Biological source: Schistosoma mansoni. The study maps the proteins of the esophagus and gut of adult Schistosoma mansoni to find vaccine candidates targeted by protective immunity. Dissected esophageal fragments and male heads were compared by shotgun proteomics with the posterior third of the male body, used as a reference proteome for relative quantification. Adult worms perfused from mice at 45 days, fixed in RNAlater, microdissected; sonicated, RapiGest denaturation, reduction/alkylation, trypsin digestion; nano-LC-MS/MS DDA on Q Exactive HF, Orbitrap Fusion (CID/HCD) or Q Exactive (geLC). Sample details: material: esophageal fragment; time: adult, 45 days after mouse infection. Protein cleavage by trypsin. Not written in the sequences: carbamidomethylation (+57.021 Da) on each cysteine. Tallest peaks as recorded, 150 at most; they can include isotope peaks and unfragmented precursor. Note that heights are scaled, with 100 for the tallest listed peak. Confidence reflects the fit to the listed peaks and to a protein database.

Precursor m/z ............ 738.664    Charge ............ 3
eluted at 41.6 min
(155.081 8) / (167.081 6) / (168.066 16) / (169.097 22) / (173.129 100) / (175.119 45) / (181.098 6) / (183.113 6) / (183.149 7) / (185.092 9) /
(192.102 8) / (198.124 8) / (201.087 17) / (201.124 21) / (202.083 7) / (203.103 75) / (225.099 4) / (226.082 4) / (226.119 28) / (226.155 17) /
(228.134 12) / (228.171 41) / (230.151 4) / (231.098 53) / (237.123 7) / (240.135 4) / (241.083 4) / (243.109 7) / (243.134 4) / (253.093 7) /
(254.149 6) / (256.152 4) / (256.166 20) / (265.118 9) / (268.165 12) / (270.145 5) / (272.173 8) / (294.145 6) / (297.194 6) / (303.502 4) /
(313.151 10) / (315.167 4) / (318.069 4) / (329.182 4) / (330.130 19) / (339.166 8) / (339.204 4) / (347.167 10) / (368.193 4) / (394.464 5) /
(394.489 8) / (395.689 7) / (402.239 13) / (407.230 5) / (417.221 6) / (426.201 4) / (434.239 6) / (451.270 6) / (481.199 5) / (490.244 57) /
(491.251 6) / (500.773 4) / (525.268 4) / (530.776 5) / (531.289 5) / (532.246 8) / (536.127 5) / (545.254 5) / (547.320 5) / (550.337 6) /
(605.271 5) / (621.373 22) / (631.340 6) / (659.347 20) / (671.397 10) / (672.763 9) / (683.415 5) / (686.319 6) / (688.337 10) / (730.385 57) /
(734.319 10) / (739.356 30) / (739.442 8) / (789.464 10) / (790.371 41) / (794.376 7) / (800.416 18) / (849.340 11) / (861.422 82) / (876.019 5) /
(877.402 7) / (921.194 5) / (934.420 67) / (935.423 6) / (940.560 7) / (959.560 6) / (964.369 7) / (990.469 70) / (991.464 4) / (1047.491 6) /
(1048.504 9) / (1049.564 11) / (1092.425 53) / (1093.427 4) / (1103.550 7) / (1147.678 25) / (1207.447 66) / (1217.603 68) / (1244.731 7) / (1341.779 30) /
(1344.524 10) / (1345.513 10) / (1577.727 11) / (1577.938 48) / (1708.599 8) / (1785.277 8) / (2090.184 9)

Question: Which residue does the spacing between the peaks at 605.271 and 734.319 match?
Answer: The difference is 129.048, which corresponds to glutamate (E), residue mass 129.043.

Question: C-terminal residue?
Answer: Arginine, written R.

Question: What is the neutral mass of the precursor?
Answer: That works out to 2212.970 Da: (m/z − 1.00728) × 3.

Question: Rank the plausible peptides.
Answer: SLQNLSNLHDGADDEN[Deamidated]SMPR, almost certain, 99%

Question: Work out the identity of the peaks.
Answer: 175.119: y1; 272.173: y2; 490.244: y4; 605.271: y5; 734.319: y6; 849.340: y7; 964.369: y8; 1092.425: y10; 1207.447: y11; 1344.524: y12; 672.763: y12++; 201.124: b2; 329.182: b3; 183.113: b2-H2O; 426.201: b4-NH3; 173.129: a2; 315.167: internal NLS; 491.251: y4 isotope; 1093.427: y10 isotope

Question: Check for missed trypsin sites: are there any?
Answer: No missed cleavages.